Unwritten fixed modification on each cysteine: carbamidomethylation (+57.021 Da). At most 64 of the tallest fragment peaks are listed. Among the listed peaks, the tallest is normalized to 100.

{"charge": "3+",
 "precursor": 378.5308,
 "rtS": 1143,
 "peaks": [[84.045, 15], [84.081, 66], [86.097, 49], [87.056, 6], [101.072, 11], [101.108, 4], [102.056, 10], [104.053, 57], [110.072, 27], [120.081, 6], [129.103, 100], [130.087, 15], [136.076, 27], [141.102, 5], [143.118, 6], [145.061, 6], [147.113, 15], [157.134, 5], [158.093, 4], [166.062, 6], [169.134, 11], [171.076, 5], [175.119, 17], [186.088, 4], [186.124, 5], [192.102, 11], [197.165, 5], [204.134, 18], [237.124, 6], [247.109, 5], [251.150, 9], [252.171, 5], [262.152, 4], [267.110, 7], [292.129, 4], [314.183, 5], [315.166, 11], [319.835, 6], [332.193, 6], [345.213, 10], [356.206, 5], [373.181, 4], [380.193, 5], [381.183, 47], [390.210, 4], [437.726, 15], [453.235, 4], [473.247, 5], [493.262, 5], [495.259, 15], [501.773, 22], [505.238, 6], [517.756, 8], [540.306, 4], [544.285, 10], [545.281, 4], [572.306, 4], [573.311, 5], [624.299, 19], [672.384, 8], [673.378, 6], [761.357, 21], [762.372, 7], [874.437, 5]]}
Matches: {"MKIHEYQGK": "99%"}
Monoisotopic mass: 1132.5699 Da
Mass error: +0.6 ppm
Matched intensity: 75%
Bond coverage: 8 of 8
Neutral mass: 1132.571 Da
Peak identities: 129.10: y1-H2O, 84.08: imm K-NH3, 104.05: imm M, 86.10: imm L/I, 381.18: y6^2, 136.08: imm Y, 110.07: imm H, 501.77: y8^2, 761.36: y6, 624.30: y5, 204.13: y2, 84.05: imm E-H2O, 495.26: y4, 147.11: y1, 437.73: y7^2, 130.09: y1-NH3, 315.17: y3-NH3, 101.07: imm Q, 102.06: imm E, 251.15: int. IH, 267.11: int. HE, 332.19: y3, 380.19: int. IHE, 314.18: y3-H2O, 493.26: b4-NH3, 874.44: y7, 186.12: y2-H2O, 292.13: int. YQ, 101.11: imm K, 158.09: int. QG-CO, 186.09: int. QG

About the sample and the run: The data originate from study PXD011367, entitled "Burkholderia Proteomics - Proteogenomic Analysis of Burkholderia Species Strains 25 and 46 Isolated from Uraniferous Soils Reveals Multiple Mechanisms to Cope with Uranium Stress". The sample was prepared from Burkholderia sp. H5.7(2011). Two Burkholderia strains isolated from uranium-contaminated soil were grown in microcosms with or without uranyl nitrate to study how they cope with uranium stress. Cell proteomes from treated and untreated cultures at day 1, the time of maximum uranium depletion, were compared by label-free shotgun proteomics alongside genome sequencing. Sample conditions: strain: SRS-46; genome: SAMN08567954; material: cells; treatment: untreated (no uranium); dose: 0 µM uranium; time: 1 day; medium: 4 M medium with 0.04% yeast extract. Proteins were cut into peptides with trypsin. Mass spectrometer used: Q Exactive.